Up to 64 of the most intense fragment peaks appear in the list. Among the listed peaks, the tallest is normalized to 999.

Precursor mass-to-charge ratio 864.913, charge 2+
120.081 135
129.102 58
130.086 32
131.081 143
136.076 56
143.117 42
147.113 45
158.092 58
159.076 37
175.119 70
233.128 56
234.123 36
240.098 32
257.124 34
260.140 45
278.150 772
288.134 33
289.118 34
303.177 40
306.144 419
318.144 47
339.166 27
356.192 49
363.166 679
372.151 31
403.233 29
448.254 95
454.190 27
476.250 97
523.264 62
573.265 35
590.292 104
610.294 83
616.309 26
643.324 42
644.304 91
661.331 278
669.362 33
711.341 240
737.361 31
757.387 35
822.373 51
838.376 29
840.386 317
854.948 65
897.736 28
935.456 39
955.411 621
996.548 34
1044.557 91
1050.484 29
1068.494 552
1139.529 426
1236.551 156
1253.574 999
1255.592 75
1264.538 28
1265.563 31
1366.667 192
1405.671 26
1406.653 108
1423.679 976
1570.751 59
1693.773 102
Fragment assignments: 1253.574 -> y11; 1423.679 -> y13; 278.150 -> a2; 363.166 -> b3; 955.411 -> y8; 1068.494 -> y9; 1139.529 -> y10; 306.144 -> b2; 840.386 -> y7; 661.331 -> b6; 711.341 -> y6; 1366.667 -> y12; 1236.551 -> y11-17; 131.081 -> a1; 120.081 -> Imm-F; 1406.653 -> y13-17; 590.292 -> b5; 476.250 -> b4; 448.254 -> a4; 644.304 -> b6-17; 610.294 -> y5; 175.119 -> y1; 523.264 -> y4; 1570.751 -> y14; 158.092 -> y1-17; 136.076 -> Imm-Y; 822.373 -> y7-18; 356.192 -> internal-GINA; 643.324 -> b6-18; 303.177 -> y2; 159.076 -> b1; 757.387 -> b7-17; 573.265 -> b5-17; 288.134 -> b2-18; 1050.484 -> y9-18; 1405.671 -> y13-18
Best hit: [Carbamidomethyl]-TFGINALDETSGYQR
Confidence: unlikely, 30%
Other candidates: something unlisted, likely, 70%

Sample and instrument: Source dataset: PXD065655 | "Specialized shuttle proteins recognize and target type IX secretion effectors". The sample originates from Flavobacterium johnsoniae. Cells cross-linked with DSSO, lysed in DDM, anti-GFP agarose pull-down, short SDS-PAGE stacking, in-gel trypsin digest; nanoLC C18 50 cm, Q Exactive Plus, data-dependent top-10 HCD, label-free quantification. Recorded for this sample: strain: CJ1827 (streptomycin-resistant derivative of ATCC 17061); material: cell lysate; medium: Casitone Yeast Extract (CYE); extract: anti-GFP co-immunoprecipitation after DSSO cross-linking. The protease used was trypsin. Spectra from Q Exactive Plus. Fragments with a clear isotope pattern were recalculated as singly charged ions.